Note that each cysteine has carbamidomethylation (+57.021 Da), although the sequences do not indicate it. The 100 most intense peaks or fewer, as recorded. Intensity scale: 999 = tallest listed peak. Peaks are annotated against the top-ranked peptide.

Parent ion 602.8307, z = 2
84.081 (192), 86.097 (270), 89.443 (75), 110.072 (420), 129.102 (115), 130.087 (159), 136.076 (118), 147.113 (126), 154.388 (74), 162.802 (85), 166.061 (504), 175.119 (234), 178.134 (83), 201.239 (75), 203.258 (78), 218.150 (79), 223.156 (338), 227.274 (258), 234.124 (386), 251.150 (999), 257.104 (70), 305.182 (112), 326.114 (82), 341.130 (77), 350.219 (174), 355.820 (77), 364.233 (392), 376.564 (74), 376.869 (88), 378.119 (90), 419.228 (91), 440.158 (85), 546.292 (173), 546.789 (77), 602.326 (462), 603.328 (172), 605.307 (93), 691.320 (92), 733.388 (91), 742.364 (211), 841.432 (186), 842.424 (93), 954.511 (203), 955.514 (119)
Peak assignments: 147.113 -> y1 +K | 218.150 -> y2 +A | 305.182 -> y3 +S | 419.228 -> y4 +N | 605.307 -> y5 +W | 742.364 -> y6 +H | 841.432 -> y7 +V | 954.511 -> y8 +L | 546.292 -> y9^2+ +H | 251.150 -> b2 +LH | 364.233 -> b3 +L | 129.102 -> y1-H2O | 130.087 -> y1-NH3 | 223.156 -> a2 | 350.219 -> internal-HLV | 84.081 -> imm(K-NH3) | 86.097 -> imm(L/I) | 110.072 -> imm(H) | 546.789 -> y9^2+ iso1 | 955.514 -> y8 iso1
Sequence: LHLVHWNSAK
Certainty: almost certain, 99%
PTMs: none
Molecular formula: C56H85N17O13
Theoretical neutral mass: 1203.6513 Da
Mass error: -3.7 ppm
Share of listed intensity explained: 56%
Source protein: Carbonic anhydrase 1 (Ca1, B0BNN3)
Protein's organism: Rattus norvegicus
Cleavage: one end was not made by the enzyme
Residues whose order the peaks leave open: none

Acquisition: Material from Rattus norvegicus was analysed. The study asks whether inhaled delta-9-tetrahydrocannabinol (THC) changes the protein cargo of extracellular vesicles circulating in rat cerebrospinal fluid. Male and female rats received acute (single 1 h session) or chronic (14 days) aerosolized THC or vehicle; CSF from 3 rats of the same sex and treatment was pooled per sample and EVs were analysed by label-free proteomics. Sample conditions: strain: Wistar; material: cerebrospinal fluid extracellular vesicles; extract: size-exclusion EV isolation, RIPA lysis, tryptic digest. The protease here was trypsin. MS instrument: Q Exactive HF-X.